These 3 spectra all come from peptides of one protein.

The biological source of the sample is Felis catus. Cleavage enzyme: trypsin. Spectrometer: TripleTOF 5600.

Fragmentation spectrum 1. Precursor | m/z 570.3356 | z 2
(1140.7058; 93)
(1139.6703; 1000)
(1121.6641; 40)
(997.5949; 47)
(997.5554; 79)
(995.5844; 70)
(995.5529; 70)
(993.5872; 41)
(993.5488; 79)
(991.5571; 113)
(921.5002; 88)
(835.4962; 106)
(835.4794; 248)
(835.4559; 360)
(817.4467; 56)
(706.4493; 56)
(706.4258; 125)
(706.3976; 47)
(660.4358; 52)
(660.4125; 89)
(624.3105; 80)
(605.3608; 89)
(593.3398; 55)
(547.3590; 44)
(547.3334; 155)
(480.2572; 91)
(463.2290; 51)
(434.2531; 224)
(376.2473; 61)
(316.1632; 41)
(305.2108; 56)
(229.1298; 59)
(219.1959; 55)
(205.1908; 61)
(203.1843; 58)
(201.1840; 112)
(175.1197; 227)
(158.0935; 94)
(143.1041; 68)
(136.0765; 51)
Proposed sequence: [iTRAQ8plex]-ELIFSAR (prob. 0.90)
Fragment assignments: 158.0935 = y1-NH3+; 175.1197 = y1+; 229.1298 = y2-NH3+; 305.2108 = intact tag; 316.1632 = y3-NH3+; 434.2531 = b1+; 463.2290 = y4-NH3+; 480.2572 = y4+; 547.3334 = b2+; 593.3398 = y5+; 660.4125 = b3+; 706.4258 = y6+; 1139.6703 = precursor+

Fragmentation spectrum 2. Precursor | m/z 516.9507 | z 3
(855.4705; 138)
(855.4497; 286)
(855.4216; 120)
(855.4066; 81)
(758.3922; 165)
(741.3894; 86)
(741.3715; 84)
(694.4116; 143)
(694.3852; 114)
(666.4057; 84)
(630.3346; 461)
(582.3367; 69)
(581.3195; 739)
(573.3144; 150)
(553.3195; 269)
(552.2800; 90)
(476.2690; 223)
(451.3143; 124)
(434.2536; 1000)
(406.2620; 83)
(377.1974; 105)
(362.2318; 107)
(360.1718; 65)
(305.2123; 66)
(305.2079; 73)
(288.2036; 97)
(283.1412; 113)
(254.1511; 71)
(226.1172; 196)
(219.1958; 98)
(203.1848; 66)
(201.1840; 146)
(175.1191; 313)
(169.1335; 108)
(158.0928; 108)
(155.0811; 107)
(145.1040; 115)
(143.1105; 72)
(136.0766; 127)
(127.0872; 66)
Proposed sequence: [iTRAQ8plex]-EFLPQGPVAMR (prob. 0.99)
Fragment assignments: 127.0872 = internal GP-CO; 155.0811 = internal GP; 158.0928 = y1-NH3+; 175.1191 = y1+; 226.1172 = internal PQ; 254.1511 = internal GPV; 283.1412 = internal PQG; 305.2123 = intact tag; 360.1718 = y3-NH3+; 377.1974 = y3+; 406.2620 = a1+; 434.2536 = b1+; 476.2690 = y4+; 553.3195 = a2+; 573.3144 = y5+; 581.3195 = b2+; 630.3346 = y6+; 666.4057 = a3+; 694.4116 = b3+; 741.3715 = y7-NH3+; 758.3922 = y7+; 855.4497 = y8+

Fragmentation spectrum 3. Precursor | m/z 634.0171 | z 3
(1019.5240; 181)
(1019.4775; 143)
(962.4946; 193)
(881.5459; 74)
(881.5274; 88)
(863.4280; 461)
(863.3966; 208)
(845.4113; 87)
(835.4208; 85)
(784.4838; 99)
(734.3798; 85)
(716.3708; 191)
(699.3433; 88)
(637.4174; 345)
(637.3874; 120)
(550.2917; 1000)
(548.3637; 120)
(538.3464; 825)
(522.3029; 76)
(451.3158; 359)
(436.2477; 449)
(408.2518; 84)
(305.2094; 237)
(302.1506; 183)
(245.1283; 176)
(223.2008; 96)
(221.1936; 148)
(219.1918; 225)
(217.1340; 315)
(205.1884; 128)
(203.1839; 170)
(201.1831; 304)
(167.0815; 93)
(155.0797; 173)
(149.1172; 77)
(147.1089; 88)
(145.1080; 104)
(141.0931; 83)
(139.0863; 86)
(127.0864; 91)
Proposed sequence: [iTRAQ8plex]-MNPSEVGPFVSK[iTRAQ8plex] (prob. 0.99)
Fragment assignments: 127.0864 = internal GP-CO; 155.0797 = internal GP; 217.1340 = internal PF-CO; 245.1283 = internal PF; 302.1506 = internal GPF; 305.2094 = intact tag; 408.2518 = a1+; 436.2477 = b1+; 451.3158 = y1+; 522.3029 = a2+; 538.3464 = y2+; 550.2917 = b2+; 637.4174 = y3+; 716.3708 = b4-H2O+; 734.3798 = b4+; 784.4838 = y4+; 845.4113 = b5-H2O+; 863.4280 = b5+; 881.5459 = y5+; 962.4946 = b6+; 1019.5240 = b7+

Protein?
AU RNA binding methylglutaconyl-CoA hydratase (AUH, A0ABI7WWN2).

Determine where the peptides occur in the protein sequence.
MNPSEVGPFVSK (149-160), ELIFSAR (235-241), EFLPQGPVAMR (277-287).

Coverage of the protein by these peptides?
Sequence coverage is 6% (30 of 538 residues).